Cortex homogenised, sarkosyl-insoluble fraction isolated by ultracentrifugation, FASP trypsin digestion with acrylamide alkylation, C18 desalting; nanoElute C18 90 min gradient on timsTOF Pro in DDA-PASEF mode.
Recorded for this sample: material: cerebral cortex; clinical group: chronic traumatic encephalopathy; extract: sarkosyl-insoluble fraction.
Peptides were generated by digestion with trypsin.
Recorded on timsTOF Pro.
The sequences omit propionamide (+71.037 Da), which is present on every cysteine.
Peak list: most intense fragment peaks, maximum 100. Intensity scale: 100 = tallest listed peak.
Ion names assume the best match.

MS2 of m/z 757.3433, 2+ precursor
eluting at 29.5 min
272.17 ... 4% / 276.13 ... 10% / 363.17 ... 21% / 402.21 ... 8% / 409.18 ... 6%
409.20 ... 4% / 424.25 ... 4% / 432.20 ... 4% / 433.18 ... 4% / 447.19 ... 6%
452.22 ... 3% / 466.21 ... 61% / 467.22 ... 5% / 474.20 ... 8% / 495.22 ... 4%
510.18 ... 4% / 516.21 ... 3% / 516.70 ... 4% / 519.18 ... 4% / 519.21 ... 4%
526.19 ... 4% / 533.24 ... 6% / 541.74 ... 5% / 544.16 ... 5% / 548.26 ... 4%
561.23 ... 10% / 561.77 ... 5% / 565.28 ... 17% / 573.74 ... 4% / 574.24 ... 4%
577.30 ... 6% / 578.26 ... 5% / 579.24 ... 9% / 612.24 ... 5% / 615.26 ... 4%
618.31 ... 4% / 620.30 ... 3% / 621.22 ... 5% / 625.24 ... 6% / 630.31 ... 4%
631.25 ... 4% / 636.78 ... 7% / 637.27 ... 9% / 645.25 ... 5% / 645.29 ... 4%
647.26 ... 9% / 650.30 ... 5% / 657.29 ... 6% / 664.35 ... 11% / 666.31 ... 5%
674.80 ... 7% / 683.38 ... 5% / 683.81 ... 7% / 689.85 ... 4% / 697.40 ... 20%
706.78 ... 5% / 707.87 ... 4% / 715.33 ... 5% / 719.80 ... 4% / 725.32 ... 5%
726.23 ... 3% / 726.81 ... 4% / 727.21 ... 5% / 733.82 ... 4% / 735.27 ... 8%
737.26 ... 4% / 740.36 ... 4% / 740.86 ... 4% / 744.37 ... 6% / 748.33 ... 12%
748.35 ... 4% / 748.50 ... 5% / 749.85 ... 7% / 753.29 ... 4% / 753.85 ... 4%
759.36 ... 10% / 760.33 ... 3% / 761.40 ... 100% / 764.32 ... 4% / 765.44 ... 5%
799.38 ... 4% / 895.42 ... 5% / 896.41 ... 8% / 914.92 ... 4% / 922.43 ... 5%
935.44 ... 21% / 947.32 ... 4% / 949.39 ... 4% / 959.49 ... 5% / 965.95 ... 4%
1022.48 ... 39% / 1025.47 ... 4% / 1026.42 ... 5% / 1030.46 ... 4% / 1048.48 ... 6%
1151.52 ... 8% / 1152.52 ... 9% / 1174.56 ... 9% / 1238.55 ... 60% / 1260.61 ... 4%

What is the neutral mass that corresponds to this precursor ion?
Evaluating 2 × (m/z − 1.00728) gives 1512.672 Da.

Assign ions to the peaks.
276.13  b2
363.17  b3
402.21  y4-64
409.18  y3
466.21  y4
474.20  b4-18
561.23  b5-18
565.28  y5
579.24  b5
664.35  y6
674.80  y12-18^2
683.81  y12^2
697.40  y7-64
735.27  b6-18
744.37  y7-17
748.33  precursor-18^2
753.29  b6
761.40  y7
935.44  y8
1022.48  y9
1030.46  b9-18
1048.48  b9
1151.52  y10
1152.52  y10 isotope
1174.56  y11-64
1238.55  y11

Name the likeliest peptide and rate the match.
FQSESCPVVGM(ox)SR, 99%

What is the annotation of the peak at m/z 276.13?
Assignment for m/z 276.13: b2, i.e. the first 2 residues (FQ), charge 1+.

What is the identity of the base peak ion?
That's y7 at m/z 761.40, in other words the last 7 residues (PVVGMSR), charge 1+.

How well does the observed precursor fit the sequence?
The m/z should be 757.3423 in theory, so the error is +1.3 ppm.